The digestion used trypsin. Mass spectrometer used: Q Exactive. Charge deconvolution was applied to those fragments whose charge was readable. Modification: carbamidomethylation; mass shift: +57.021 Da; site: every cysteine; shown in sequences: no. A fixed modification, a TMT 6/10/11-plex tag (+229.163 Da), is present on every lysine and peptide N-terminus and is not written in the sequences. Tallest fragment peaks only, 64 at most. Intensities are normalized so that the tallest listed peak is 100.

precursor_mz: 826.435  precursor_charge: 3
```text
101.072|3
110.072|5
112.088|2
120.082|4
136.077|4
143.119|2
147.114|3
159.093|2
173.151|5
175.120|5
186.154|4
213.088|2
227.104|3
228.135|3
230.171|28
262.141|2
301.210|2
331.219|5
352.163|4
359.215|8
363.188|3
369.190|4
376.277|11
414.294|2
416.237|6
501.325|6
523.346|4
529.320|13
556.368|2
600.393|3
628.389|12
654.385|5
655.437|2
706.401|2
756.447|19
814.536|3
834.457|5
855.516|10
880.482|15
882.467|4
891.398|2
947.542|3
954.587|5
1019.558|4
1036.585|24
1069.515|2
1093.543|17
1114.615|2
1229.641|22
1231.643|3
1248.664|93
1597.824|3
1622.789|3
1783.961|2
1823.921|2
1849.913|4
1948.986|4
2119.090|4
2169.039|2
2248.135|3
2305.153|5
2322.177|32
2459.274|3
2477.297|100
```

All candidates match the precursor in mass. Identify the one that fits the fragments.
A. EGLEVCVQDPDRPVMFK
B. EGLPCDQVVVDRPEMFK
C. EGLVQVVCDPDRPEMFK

Pick C, EGLVQVVCDPDRPEMFK.

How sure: 0.99
Labelled peaks: Imm-Q 101.072, Imm-R-NH3 112.088, Imm-F 120.082, int DP 213.088, int PE 227.104, int VQ 228.135, whole tag 230.171, a(1) 331.219, b(1) 359.215, int PDR 369.190, y(1) 376.277, b(2) 416.237, a(3) 501.325, y(2) 523.346, b(3) 529.320, a(4) 600.393, b(4) 628.389, y(3) 654.385, b(5) 756.447, b(6) 855.516, y(5) 880.482, b(7) 954.587, y(6)-NH3 1019.558, y(6) 1036.585, b(8) 1114.615, b(9) 1229.641, y(8)-NH3 1231.643, y(8) 1248.664, b(12) 1597.824, y(11) 1622.789, b(14) 1823.921, y(13) 1849.913, y(14) 1948.986, y(16) 2119.090, precursor 2477.297